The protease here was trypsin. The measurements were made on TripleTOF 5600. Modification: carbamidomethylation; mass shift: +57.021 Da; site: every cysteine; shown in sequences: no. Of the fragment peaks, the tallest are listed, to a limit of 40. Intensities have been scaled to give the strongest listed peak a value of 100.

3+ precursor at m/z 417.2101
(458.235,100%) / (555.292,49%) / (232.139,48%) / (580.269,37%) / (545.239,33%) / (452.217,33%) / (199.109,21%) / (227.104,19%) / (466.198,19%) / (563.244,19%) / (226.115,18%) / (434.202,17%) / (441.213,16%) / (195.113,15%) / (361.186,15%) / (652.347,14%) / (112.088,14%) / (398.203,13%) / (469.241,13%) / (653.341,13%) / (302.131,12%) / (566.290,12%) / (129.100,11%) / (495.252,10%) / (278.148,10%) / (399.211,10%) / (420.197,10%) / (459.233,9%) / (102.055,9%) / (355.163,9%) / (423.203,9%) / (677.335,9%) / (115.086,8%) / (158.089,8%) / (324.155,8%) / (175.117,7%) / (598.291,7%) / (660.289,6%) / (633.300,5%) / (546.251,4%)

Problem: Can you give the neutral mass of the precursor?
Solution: 1248.608 Da [(m/z − 1.00728) × 3].

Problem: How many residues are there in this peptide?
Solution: Residues: 11.

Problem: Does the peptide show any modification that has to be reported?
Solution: No.

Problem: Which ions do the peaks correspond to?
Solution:
175.117 → y1 +R
232.139 → y2 +G
361.186 → y3 +E
458.235 → y4 +P
555.292 → y5 +P
278.148 → y5(2+)
652.347 → y6 +P
598.291 → b5
441.213 → y4-NH3
355.163 → b3-H2O
452.217 → b4-H2O
227.104 → b4-NH3(2+)
580.269 → b5-H2O
677.335 → b6-H2O
102.055 → a1
195.113 → internal-PP
324.155 → internal-PPE
469.241 → internal-DKPQ
112.088 → immonium R-NH3

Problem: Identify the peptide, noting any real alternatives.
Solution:
#1 EDKPQPPPEGR - high

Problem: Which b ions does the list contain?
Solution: b5.

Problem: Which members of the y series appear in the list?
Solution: y1, y2, y3, y4, y5 and y6.

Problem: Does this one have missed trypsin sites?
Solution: None were missed.